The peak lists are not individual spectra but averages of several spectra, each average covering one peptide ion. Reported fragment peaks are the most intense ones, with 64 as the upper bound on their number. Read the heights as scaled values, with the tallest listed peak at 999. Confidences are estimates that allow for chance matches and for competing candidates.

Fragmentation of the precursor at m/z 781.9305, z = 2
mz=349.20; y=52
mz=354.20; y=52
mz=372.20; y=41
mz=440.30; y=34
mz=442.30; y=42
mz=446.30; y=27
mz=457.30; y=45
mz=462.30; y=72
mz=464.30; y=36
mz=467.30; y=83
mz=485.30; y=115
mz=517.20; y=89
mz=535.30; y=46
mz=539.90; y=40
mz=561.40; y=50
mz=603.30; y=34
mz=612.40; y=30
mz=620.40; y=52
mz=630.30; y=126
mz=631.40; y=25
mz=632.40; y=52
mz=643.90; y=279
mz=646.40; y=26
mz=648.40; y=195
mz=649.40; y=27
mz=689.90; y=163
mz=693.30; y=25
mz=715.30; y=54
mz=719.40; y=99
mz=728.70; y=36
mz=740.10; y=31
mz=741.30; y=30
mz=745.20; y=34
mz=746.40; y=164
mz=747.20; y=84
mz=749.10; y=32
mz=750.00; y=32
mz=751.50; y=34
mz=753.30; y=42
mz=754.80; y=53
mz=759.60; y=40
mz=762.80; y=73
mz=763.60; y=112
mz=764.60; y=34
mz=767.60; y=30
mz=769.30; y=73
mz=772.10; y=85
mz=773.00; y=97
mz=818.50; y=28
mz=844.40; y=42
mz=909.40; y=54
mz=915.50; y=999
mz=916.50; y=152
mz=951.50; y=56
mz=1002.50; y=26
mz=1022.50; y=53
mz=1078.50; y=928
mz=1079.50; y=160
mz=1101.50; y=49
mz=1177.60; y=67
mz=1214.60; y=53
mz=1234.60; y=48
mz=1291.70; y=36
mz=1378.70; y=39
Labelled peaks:
- y(3), 349.20
- y(4), 462.30
- y(5), 561.40
- y(6), 632.40
- y(7), 719.40
- y(8), 818.50
- y(9), 915.50
- y(10), 1078.50
- y(10)²⁺, 539.90
- y(11), 1177.60
- y(12), 1234.60
- y(13), 1291.70
- y(13)²⁺, 646.40
- y(14), 1378.70
- y(14)²⁺, 689.90
- y(15)²⁺, 746.40
- b(6), 485.30
- b(7), 648.40
- b(9), 844.40
- b(11), 1002.50
- b(12), 1101.50
- b(13), 1214.60
- b(6)-H2O, 467.30
- b(7)-H2O, 630.30
- a(6), 457.30
- a(7), 620.40
- p-H2O²⁺, 773.00
- b(7)-H2O 13C, 631.40
- b(7) 13C, 649.40
- y(9) 13C, 916.50
- y(10) 13C, 1079.50
Call: AISGGVYPVSAVLSSR, secure, 99%
Mods: none; Elemental formula: C69H115N19O22; Calculated monoisotopic mass: 1561.8464 Da; Explained intensity: 69%; From protein: Ornithine aminotransferase car2 (car2, Q9P7L5); Protein positions: 276-291; Species: Schizosaccharomyces pombe; Residues the ladder does not order: S14-R16

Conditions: Species sampled: Schizosaccharomyces pombe. Precursors were fragmented using CID. Fragment tolerance: 0.5 m/z.